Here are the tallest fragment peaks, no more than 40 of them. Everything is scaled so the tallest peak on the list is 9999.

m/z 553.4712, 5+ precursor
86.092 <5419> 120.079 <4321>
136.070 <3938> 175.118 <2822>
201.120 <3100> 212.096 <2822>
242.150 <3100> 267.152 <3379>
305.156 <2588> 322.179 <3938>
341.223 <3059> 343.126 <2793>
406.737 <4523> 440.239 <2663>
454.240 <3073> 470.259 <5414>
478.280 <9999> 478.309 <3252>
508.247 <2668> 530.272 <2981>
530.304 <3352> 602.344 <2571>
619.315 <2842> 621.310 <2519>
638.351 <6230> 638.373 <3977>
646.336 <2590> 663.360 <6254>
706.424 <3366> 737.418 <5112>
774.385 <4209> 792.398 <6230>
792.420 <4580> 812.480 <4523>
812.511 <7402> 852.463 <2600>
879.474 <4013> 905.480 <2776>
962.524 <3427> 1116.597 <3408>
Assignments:
y1: 175.118
y2: 322.179
y4: 478.280
y6: 663.360
y7: 792.398
y8: 905.480
y9: 962.524
y10²⁺: 530.272
y11: 1116.597
b2: 242.150
b3: 341.223
b4: 470.259
b6: 638.351
b7: 737.418
b8: 852.463
y2-NH3: 305.156
y6-NH3: 646.336
y7-H2O: 774.385
b6-NH3: 621.310
imm. F: 120.079
Suggested sequence: LQVEPAVDTSGVQC(cam)YGPGIEGQGVFR
How sure: 0.99
Mods: carbamidomethylation on C14
Calculated monoisotopic mass: 2762.3334 Da
Backbone bonds with an ion: 15 of 25
From protein: Filamin-A (FLNA, P21333)
Observed mass: 2762.320 Da

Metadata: In terms of species, the sample is from Homo sapiens. Sample details: strain: TIG-120; material: dermal fibroblast cells. Proteolysis: trypsin. Mass spectrometer: TripleTOF 5600.